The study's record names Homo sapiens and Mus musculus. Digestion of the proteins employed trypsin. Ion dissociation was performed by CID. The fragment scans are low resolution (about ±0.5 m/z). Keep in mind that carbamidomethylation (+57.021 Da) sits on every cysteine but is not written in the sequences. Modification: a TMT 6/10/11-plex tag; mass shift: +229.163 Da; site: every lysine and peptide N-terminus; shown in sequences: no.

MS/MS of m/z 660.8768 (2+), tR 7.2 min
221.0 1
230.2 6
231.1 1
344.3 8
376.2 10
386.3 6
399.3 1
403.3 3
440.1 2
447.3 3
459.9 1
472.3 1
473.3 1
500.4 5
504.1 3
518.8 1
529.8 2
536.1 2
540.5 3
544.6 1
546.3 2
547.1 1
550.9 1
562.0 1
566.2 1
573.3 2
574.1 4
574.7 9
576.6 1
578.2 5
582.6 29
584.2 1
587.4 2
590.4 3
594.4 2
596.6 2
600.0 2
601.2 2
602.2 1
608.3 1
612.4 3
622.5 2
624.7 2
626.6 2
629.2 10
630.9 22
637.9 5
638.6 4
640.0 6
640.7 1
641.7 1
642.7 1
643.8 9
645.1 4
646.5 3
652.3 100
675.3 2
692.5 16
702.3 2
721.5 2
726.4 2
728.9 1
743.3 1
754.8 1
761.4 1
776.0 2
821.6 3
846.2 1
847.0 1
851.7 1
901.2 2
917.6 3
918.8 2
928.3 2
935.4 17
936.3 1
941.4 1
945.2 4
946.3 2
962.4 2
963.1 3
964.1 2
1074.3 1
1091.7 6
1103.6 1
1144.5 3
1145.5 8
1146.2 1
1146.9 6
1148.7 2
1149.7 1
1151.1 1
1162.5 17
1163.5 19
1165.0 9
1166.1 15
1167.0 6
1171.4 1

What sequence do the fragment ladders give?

Precursor record: m/z 660.8768 | charge 2+ | neutral mass 1319.739 Da.

We read the y series from the C-terminus, starting from water plus a proton (19.018):
y1 376.2: +357.2 = K(+229.16)
y2 447.3: +71.1 = A
y3 578.2: +130.9 = M
y4 692.5: +114.3 = N
y6 935.4: +242.9 = a gap consistent with D + Q, or E + N, or G + W, or R + S
What remains between the final y ion and the whole peptide (MH+)? 385.3 = R with the terminal +229.16

Reading the b ions from the N-terminus, with a proton (1.007) as the start:
b1 386.3: +385.3 = R with the terminal +229.16
b2 500.4: +114.1 = N
b3 629.2: +128.8 = E
b 945.2: +316.0 = a gap consistent with C(+57.02) + R
Last b ion to whole peptide (MH+, less water): 357.5 = K(+229.16)

The assignment is RNENMAK, and calculation gives its mass as 1319.739 Da.

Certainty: 98%
Fragment annotation: 376.2 y1; 386.3 b1; 447.3 y2; 500.4 b2; 578.2 y3; 601.2 a3; 612.4 b3-NH3; 629.2 b3; 692.5 y4; 935.4 y6; 936.3 y6 M+1; 945.2 b6; 946.3 b6 M+1